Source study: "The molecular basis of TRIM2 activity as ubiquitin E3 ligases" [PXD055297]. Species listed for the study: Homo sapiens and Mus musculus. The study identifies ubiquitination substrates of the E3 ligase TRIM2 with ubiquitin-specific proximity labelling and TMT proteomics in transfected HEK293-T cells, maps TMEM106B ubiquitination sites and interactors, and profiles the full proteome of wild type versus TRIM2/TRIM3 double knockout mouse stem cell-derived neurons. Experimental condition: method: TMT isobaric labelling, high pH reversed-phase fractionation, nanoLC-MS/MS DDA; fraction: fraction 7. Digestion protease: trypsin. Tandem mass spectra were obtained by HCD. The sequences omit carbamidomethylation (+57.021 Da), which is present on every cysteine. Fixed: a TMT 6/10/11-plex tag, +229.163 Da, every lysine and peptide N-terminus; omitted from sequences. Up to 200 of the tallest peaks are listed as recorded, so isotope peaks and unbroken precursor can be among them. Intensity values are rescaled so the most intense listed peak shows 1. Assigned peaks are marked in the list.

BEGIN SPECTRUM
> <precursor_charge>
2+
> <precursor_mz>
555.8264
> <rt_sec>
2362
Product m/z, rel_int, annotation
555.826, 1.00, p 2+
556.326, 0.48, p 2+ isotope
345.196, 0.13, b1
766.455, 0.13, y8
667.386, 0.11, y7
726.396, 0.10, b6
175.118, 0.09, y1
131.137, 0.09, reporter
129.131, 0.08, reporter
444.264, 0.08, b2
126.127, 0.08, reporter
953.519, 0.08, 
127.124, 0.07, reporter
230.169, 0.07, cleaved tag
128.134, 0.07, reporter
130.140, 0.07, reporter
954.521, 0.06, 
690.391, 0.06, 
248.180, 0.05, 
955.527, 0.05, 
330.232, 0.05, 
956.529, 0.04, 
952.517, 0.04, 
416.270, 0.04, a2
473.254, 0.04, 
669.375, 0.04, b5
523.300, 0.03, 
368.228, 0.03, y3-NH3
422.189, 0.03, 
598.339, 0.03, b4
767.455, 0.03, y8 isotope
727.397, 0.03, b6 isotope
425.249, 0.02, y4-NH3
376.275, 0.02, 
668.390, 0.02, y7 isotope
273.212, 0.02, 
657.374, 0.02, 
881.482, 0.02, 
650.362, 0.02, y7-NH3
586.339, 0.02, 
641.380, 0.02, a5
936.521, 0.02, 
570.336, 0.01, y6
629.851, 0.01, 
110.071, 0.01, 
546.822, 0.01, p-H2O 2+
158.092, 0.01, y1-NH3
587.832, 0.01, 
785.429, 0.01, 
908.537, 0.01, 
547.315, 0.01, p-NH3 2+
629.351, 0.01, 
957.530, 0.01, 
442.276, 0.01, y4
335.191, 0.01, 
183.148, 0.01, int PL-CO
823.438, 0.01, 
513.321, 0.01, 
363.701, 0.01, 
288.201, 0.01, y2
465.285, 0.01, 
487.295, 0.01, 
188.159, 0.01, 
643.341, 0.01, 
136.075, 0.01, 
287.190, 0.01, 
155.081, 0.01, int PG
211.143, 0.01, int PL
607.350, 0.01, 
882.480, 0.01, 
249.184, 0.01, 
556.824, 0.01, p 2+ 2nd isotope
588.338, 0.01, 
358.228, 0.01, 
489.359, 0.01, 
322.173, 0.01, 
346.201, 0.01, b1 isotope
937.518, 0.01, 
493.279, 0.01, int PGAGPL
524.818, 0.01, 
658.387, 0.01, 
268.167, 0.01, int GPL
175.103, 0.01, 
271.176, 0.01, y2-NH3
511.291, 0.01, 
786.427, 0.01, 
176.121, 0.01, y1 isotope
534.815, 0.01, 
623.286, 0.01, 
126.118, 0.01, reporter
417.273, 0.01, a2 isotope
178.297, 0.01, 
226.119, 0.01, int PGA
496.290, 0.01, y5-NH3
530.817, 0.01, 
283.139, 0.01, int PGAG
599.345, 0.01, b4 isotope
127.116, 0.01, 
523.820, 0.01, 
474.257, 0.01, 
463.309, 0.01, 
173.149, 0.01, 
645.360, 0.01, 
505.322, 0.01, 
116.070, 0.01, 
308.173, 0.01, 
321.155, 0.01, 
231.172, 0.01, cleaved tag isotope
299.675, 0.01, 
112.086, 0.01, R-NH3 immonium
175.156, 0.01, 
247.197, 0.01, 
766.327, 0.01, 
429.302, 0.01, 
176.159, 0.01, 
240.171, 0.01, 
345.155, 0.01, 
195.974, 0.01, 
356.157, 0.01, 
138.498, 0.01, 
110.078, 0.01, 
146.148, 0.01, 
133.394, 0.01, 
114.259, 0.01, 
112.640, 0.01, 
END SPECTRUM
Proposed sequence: DVPGAGPLR, probability 99%
Elemental formula: C46[13C]4H84N13[15N]O14
Monoisotopic mass: 1109.6396 Da
Source protein: ATP-binding cassette sub-family B member 6 (Abcb6, Q9DC29)
Location: 576-584
Protein's organism: Mus musculus
Precursor neutral mass: 1109.638 Da